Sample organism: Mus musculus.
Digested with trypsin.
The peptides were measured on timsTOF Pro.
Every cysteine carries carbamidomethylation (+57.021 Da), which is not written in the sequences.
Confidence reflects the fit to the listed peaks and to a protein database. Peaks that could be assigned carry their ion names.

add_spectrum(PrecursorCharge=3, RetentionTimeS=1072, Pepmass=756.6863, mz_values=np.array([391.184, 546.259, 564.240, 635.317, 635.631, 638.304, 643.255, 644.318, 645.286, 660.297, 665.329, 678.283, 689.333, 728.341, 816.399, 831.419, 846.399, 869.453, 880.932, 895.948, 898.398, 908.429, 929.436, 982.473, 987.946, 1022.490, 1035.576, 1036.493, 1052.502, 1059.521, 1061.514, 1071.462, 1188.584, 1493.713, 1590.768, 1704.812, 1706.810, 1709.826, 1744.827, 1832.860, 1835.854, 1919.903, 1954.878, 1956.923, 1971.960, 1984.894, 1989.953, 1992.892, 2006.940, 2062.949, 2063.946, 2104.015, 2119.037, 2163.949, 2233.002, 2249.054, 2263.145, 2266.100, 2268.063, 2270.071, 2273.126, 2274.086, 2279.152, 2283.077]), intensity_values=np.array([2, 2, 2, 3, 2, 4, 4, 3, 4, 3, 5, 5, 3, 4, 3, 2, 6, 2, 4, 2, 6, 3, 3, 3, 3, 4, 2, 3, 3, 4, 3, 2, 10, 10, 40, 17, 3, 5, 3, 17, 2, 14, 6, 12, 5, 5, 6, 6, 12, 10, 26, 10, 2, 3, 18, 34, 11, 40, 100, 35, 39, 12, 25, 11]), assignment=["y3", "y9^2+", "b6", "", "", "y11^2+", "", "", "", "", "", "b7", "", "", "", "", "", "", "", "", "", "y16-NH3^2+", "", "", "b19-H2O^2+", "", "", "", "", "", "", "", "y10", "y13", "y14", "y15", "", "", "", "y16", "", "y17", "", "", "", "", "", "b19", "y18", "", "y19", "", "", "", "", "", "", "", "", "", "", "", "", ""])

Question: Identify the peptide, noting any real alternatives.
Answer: GFGSSQNPFASPLSDEQKDEK, 0.99

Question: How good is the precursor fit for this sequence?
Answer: Calculation gives m/z 756.6853, hence an error of +1.3 ppm.

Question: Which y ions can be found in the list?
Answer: y3, y9, y10, y11, y13, y14, y15, y16, y17, y18 and y19.